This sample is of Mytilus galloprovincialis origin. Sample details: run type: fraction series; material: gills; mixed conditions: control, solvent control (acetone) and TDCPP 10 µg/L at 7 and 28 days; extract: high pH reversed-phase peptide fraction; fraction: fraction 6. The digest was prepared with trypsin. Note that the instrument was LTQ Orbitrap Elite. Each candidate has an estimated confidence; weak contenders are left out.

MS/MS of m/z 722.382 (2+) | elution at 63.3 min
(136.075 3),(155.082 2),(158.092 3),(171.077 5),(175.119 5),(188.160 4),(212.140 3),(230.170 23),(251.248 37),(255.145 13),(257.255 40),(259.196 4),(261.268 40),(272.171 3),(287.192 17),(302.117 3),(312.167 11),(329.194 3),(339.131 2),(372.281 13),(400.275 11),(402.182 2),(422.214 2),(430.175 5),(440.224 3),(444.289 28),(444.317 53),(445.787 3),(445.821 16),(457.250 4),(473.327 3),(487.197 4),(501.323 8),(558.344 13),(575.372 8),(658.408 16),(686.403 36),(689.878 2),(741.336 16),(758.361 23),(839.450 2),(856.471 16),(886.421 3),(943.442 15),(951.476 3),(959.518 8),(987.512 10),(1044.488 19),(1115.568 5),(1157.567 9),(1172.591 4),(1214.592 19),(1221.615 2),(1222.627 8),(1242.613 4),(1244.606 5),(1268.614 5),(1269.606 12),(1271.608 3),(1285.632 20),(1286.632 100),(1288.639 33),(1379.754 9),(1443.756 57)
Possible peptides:
1. [+229.1629]-GLTGQPGM[+15.9949]QGPR, probability 0.55
2. [+229.1629]-GLTGQP[+15.9949]GMQGPR, probability 0.40
Localization is not certain.
Protein: Uncharacterized protein (MGAL_10B003274, A0A8B6EZW5); Position in protein: 108-119; Protein's organism: Mytilus galloprovincialis; Observed mass: 1442.749 Da
Interpreted peaks (top candidate): 158.092 [y1-NH3], 175.119 [y1], 230.170 [intact tag], 255.145 [y2-NH3], 259.196 [a1], 272.171 [y2], 287.192 [b1], 302.117 [int. PGM[+15.9949]], 312.167 [y3-NH3], 329.194 [y3], 372.281 [a2], 400.275 [b2], 430.175 [int. QPGM[+15.9949]], 440.224 [y4-NH3], 457.250 [y4], 473.327 [a3], 487.197 [int. PGM[+15.9949]QG], 501.323 [b3], 558.344 [b4], 658.408 [a5], 686.403 [b5], 741.336 [y7-NH3], 758.361 [y7], 886.421 [y8], 943.442 [y9], 959.518 [a8], 987.512 [b8], 1044.488 [y10], 1115.568 [b9], 1157.567 [y11], 1172.591 [b10], 1443.756 [prec]